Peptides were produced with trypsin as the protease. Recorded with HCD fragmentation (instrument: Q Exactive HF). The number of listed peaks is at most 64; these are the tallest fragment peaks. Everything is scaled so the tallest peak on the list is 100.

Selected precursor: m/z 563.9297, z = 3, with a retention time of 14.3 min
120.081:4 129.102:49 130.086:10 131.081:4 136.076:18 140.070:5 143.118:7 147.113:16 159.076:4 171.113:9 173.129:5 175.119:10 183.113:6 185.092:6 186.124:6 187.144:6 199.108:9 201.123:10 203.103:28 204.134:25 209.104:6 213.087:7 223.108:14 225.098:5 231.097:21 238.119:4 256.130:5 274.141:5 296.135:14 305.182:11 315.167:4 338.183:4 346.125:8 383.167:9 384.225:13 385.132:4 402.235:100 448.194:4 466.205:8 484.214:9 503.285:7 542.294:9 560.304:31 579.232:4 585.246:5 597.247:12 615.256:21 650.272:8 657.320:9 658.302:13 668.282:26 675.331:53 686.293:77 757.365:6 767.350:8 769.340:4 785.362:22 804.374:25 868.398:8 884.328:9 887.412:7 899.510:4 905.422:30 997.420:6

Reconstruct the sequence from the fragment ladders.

Precursor: m/z 563.9297; charge: 3+; neutral mass: 1688.767 Da.

Start at 19.018 (water plus a proton) and follow the y series from the C-terminus:
y1 147.113: +128.095 = K
y2 204.134: +57.021 = G
y3 305.182: +101.048 = T
y4 402.235: +97.053 = P
y5 503.285: +101.050 = T
y6 560.304: +57.019 = G
y7 675.331: +115.027 = D
y8 804.374: +129.043 = E
y9 905.422: +101.048 = T
Last y ion to whole peptide (MH+): 784.35 = residues left unassigned

Series: b; read from: N-terminus; start: a proton (1.007):
b2 159.076: +158.069 = a gap consistent with A + S, or G + T
b3 296.135: +137.059 = H
b4 383.167: +87.032 = S
b5 484.214: +101.047 = T
b6 615.256: +131.042 = M
b7 686.293: +71.037 = A
b8 785.362: +99.069 = V

These singly charged ions give only part of the sequence: [158.069]HSTMAVTEDGTPTGK.

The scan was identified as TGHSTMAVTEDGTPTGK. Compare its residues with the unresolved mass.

The gap of 158.069 is TG, calculated 158.069.
Calculated mass 1688.768 Da; observed 1688.767 Da.

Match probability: 0.99
Ions assigned: {"y1": 147.11, "y2": 204.13, "y3": 305.18, "y4": 402.24, "y5": 503.29, "y6": 560.30, "y7": 675.33, "y8": 804.37, "y9": 905.42, "b2": 159.08, "b3": 296.14, "b4": 383.17, "b5": 484.21, "b6": 615.26, "b7": 686.29, "b8": 785.36, "y1-H2O": 129.10, "y1-NH3": 130.09, "y2-H2O": 186.12, "y4-H2O": 384.23, "y6-H2O": 542.29, "y7-H2O": 657.32, "y7-NH3": 658.30, "y9-H2O": 887.41, "b5-H2O": 466.21, "b6-H2O": 597.25, "b7-H2O": 668.28, "b8-H2O": 767.35, "b9-H2O": 868.40, "b12-H2O++": 585.25, "a2": 131.08, "a8": 757.37, "internal AV-CO": 143.12, "internal AV": 171.11, "internal VT-CO": 173.13, "internal VT-H2O": 183.11, "internal TP": 199.11, "internal VT": 201.12, "internal TE-CO": 203.10, "internal TE-H2O": 213.09, "internal HS": 225.10, "internal TE": 231.10, "internal GTP-H2O": 238.12, "internal GTP": 256.13, "internal TED": 346.13}